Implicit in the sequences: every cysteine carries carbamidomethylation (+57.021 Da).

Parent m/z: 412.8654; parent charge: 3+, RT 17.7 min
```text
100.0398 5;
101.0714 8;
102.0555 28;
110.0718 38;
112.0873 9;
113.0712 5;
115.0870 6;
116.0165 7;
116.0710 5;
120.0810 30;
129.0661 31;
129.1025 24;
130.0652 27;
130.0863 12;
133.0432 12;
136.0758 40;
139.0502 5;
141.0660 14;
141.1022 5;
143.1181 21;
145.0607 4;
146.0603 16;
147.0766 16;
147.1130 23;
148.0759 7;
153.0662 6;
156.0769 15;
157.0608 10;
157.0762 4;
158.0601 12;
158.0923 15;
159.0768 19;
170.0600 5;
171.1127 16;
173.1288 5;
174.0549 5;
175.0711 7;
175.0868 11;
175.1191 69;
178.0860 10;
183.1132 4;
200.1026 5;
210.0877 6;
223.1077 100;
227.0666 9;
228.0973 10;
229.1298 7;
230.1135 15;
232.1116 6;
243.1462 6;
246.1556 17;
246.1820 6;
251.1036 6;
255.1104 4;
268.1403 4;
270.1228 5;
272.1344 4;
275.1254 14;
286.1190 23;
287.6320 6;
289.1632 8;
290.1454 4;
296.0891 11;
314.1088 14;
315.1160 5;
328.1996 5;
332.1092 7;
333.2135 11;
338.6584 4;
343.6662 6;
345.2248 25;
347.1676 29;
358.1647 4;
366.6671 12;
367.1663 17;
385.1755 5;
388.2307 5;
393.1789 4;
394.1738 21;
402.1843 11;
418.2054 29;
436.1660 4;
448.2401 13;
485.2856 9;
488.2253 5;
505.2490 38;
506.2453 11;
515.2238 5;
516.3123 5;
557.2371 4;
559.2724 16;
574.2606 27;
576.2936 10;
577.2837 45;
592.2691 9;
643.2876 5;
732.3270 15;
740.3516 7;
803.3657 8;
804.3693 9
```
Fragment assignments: 112.0873 = imm R-NH3, 133.0432 = imm C(cam), 158.0923 = y1-NH3, 175.1191 = y1, 229.1298 = y2-NH3, 246.1556 = y2, 287.6320 = b5^2+, 328.1996 = y3-NH3, 345.2248 = y3, 358.1647 = b7-NH3^2+, 366.6671 = b7^2+, 488.2253 = y4-NH3, 505.2490 = y4, 557.2371 = b5-NH3, 559.2724 = y5-NH3, 574.2606 = b5, 576.2936 = y5, 643.2876 = b6-H2O, 732.3270 = b7
Match: KIDCGSACVAR, 99%
Mods: only the fixed ones; Theoretical neutral mass: 1235.5751 Da; Bond coverage: 6 of 10; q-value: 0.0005; Neutral mass: 1235.574 Da; Residues the ladder does not order: K1-G5

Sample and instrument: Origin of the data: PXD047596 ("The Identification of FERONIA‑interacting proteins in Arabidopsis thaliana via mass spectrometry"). Organism(s): Arabidopsis thaliana. Digestion of the proteins employed trypsin. Note that the data were acquired on Q Exactive HF-X with HCD fragmentation.